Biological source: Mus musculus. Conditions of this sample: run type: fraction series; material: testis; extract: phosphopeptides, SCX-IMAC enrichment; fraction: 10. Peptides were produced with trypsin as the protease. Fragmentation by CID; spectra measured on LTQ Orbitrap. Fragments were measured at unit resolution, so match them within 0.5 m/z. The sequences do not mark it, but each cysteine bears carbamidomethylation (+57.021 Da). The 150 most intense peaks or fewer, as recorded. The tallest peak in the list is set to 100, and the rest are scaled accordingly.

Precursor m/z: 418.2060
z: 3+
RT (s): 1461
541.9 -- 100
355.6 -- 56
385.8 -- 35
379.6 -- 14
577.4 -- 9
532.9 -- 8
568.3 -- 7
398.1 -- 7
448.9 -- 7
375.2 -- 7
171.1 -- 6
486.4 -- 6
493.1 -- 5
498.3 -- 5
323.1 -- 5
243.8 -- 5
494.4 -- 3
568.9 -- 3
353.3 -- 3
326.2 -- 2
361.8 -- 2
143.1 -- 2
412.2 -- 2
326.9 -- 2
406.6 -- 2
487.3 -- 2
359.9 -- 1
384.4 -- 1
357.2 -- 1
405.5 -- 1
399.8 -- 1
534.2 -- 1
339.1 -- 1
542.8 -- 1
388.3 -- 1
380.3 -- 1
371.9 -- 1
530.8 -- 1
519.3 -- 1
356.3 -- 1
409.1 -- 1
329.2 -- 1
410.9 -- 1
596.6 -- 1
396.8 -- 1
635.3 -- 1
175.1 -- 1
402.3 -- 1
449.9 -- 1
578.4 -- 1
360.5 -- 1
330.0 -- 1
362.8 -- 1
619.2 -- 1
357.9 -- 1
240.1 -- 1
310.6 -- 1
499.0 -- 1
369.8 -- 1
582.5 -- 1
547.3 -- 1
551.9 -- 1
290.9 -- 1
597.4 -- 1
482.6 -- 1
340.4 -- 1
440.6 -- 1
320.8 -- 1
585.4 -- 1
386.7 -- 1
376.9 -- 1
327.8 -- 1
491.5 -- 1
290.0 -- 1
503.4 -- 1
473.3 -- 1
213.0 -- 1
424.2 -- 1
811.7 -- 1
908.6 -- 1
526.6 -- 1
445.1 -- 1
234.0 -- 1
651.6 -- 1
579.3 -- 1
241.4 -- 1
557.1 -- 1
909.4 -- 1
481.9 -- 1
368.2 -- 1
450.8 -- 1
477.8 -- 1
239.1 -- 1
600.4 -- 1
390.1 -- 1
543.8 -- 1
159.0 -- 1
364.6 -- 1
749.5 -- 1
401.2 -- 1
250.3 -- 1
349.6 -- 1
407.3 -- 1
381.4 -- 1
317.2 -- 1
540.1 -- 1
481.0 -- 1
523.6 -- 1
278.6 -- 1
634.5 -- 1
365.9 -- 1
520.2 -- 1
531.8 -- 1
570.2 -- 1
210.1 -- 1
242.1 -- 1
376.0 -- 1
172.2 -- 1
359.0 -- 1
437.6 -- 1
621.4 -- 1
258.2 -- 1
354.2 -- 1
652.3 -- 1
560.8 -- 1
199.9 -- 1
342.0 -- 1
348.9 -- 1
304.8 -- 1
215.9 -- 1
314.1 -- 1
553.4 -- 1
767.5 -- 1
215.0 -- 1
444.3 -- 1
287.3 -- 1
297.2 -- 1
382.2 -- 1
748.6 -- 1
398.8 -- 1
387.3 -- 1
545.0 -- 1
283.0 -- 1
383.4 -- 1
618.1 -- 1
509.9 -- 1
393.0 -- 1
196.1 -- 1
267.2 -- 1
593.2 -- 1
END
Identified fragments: 486.4 (y4), 243.8 (y4 2+), 448.9 (y7 2+), 498.3 (y8 2+), 541.9 (y9 2+), 361.8 (y9 3+), 577.4 (y10 2+), 171.1 (b2), 493.1 (y9-H3PO4 2+), 532.9 (y9-H2O 2+), 568.3 (y10-H2O 2+), 375.2 (b7-H2O 2+), 143.1 (a2), 379.6 (y10-H2O 3+ or y10-NH3 3+), 385.8 (prec-H3PO4 3+), 487.3 (y4 M+1)
What it could be:
  VASVSRS(+79.97)PVDR	0.85
  VASVS(+79.97)RSPVDR	0.15
Formula: C48H86N17O20P | Theoretical neutral mass: 1251.5973 Da | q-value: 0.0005